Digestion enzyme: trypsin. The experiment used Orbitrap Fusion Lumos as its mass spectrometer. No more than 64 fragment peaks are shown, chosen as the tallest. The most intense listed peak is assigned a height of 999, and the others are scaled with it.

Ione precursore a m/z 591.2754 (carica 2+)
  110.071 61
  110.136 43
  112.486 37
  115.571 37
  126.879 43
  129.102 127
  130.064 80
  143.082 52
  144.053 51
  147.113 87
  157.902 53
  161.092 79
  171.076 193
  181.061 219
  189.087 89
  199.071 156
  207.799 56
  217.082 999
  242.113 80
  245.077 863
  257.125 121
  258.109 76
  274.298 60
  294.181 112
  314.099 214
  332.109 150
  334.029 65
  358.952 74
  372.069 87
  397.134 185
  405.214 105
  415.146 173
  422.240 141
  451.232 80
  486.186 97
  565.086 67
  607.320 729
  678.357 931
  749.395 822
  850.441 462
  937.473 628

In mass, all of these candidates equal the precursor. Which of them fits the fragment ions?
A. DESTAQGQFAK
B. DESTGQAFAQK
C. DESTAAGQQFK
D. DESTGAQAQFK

C

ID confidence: 0.99
Fragment annotation:
mz,ion
217.08,a2
678.36,y6
245.08,b2
749.40,y7
607.32,y5
937.47,y9
850.44,y8
314.10,b3-H2O
171.08,internal-ST-H2O
415.15,b4-H2O
332.11,b3
422.24,y3
129.10,y1-H2O
257.13,internal-QQ
294.18,y2
405.21,y3-NH3
486.19,b5-H2O
189.09,internal-ST
147.11,y1
161.09,internal-ST-CO
143.08,internal-AA